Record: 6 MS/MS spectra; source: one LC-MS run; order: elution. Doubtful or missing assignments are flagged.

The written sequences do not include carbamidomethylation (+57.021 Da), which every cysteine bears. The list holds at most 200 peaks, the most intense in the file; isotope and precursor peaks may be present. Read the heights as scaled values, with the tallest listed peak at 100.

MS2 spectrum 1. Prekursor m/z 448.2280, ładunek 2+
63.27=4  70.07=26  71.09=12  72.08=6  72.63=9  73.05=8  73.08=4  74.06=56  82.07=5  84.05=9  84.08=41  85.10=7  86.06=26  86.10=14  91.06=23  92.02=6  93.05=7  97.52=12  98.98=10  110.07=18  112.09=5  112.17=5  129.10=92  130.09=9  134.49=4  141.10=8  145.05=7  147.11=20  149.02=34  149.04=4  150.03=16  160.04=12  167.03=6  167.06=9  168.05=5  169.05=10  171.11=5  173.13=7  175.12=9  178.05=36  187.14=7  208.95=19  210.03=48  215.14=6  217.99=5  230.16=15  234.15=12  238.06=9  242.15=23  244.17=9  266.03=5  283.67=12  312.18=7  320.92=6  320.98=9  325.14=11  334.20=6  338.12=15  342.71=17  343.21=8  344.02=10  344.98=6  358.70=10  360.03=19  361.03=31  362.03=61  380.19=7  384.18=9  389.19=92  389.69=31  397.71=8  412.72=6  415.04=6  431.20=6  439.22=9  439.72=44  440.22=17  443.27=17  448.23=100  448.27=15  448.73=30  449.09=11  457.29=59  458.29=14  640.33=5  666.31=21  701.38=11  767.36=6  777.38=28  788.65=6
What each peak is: none
Peptide: no reliable match

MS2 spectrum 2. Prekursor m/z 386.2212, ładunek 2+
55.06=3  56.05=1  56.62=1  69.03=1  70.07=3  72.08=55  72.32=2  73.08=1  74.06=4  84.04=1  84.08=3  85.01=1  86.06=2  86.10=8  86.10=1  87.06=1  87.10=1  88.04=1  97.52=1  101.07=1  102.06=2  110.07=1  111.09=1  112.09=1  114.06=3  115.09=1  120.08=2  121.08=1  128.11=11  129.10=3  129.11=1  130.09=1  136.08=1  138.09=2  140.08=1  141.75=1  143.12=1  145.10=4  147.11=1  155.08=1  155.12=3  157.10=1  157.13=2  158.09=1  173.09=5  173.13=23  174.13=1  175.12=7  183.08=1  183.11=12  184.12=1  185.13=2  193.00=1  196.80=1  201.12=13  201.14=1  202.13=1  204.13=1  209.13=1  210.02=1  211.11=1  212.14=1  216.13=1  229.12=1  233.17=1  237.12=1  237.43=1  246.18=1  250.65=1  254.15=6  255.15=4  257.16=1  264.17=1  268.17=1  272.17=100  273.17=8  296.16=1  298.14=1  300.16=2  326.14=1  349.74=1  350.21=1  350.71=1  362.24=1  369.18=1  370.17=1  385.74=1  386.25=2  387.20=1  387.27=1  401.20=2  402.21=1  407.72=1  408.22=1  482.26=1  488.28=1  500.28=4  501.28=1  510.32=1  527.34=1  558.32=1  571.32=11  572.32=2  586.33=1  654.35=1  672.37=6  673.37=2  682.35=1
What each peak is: 175.12 -> y1+ | 272.17 -> y2+ | 500.28 -> y4+ | 250.65 -> y4++ | 571.32 -> y5+ | 672.37 -> y6+ | 201.12 -> b2+ | 158.09 -> y1-NH3+ | 255.15 -> y2-NH3+ | 370.17 -> y3-NH3+ | 183.11 -> b2-H2O+ | 254.15 -> b3-H2O+ | 482.26 -> b5-H2O+ | 173.13 -> a2+ | 145.10 -> TA-CO internal | 155.08 -> TA-H2O internal | 157.13 -> AL-CO internal | 173.09 -> TA internal | 185.13 -> AL internal | 229.12 -> LD internal | 300.16 -> ALD internal | 401.20 -> TALD internal | 70.07 -> imm(P) | 72.08 -> imm(V) | 74.06 -> imm(T) | 86.10 -> imm(L/I) | 88.04 -> imm(D) | 112.09 -> imm(R-NH3) | 73.08 -> imm(V) iso1 | 87.10 -> imm(L/I) iso1 | 174.13 -> a2+ iso1 | 184.12 -> b2-H2O+ iso1 | 202.13 -> b2+ iso1 | 273.17 -> y2+ iso1 | 402.21 -> TALD internal iso1 | 501.28 -> y4+ iso1 | 572.32 -> y5+ iso1 | 673.37 -> y6+ iso1
Peptide: VTALDPR - 85%
Theoretical neutral mass: 770.4287 Da
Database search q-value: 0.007

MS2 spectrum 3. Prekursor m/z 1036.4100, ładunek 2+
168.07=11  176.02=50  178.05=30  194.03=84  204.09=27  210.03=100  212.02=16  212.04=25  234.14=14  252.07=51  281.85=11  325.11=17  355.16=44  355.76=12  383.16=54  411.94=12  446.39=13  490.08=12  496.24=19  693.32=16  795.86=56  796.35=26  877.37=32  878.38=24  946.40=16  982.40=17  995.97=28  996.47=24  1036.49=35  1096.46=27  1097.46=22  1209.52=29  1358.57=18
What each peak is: none
Peptide: unknown

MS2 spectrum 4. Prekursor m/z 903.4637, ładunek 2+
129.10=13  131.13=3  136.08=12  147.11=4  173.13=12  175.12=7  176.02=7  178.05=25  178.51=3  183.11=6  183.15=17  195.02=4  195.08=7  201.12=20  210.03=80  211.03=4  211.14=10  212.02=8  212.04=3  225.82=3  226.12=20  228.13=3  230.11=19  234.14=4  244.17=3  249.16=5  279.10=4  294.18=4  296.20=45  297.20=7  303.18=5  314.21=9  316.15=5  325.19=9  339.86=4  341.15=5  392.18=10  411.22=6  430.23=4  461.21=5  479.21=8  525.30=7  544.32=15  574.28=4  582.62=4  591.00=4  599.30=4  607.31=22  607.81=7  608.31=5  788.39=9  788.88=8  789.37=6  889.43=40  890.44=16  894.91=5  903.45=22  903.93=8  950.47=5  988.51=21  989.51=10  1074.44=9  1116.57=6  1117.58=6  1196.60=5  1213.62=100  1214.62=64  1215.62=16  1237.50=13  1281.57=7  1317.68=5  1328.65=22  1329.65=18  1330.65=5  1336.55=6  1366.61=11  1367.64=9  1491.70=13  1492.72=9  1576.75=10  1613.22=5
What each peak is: 175.12 -> y1+ | 303.18 -> y2+ | 544.32 -> y4+ | 788.39 -> y6+ | 889.43 -> y7+ | 988.51 -> y8+ | 1116.57 -> y9+ | 1213.62 -> y10+ | 607.31 -> y10++ | 1328.65 -> y11+ | 1491.70 -> y12+ | 201.12 -> b2+ | 314.21 -> b3+ | 1196.60 -> y10-NH3+ | 183.11 -> b2-H2O+ | 296.20 -> b3-H2O+ | 574.28 -> b5-H2O+ | 173.13 -> a2+ | 226.12 -> PQ internal | 228.13 -> QV internal | 279.10 -> YD internal | 325.19 -> PQV internal | 341.15 -> DPQ internal | 392.18 -> IYD internal | 479.21 -> SIYD internal | 136.08 -> imm(Y) | 297.20 -> b3-H2O+ iso1 | 607.81 -> y10++ iso1 | 608.31 -> y10++ iso2 | 890.44 -> y7+ iso1 | 989.51 -> y8+ iso1 | 1214.62 -> y10+ iso1 | 1215.62 -> y10+ iso2 | 1329.65 -> y11+ iso1 | 1330.65 -> y11+ iso2
Peptide: LSIYDPQVTEDQIQR via the M+1 peak - 90%
Theoretical neutral mass: 1803.9003 Da

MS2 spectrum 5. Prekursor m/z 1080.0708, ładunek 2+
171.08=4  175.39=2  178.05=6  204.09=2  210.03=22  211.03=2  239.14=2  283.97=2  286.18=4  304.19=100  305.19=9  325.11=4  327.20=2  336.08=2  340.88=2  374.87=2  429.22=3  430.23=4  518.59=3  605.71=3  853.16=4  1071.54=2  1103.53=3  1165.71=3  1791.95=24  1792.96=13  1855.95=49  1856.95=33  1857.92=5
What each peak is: none
Peptide: unidentified

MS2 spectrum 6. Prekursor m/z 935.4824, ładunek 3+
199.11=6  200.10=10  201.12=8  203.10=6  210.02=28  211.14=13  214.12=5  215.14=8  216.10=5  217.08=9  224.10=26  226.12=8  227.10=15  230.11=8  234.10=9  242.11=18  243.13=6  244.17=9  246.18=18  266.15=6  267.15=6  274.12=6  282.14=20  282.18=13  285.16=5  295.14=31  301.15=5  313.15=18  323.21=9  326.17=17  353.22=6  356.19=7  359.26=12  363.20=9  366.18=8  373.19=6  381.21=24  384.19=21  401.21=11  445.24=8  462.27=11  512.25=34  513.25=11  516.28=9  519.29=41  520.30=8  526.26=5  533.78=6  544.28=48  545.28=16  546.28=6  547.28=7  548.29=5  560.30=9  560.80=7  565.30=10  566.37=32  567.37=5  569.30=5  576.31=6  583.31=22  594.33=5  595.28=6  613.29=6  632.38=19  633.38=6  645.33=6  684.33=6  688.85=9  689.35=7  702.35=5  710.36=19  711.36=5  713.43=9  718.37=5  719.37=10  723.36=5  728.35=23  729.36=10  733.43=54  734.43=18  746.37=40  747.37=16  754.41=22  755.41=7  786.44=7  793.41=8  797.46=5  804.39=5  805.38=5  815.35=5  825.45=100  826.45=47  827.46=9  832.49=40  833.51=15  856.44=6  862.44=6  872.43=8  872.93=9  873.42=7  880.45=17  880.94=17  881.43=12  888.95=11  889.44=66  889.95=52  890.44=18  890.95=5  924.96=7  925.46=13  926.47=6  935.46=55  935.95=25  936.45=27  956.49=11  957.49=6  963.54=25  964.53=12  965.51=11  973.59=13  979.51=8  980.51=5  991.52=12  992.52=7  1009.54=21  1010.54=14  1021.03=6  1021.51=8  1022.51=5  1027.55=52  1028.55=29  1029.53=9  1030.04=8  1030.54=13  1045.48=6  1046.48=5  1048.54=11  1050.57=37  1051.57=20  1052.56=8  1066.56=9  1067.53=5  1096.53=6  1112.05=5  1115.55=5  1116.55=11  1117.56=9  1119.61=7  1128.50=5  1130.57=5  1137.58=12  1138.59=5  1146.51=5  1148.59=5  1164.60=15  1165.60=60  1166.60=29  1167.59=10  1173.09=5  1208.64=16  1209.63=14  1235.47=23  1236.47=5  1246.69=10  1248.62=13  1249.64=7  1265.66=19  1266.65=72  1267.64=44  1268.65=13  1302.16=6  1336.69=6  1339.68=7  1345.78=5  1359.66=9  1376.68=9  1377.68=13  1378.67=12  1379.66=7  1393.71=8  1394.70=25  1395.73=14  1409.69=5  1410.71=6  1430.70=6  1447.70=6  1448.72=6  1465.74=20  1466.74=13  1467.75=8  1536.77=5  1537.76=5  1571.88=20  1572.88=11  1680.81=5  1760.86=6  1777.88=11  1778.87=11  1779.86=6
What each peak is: none
Peptide: unassigned

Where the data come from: This sample is of Arabidopsis thaliana origin. The sample: material: seedlings, GFP immunoprecipitate. The digesting enzyme was trypsin. Instrument of acquisition: Q Exactive Plus.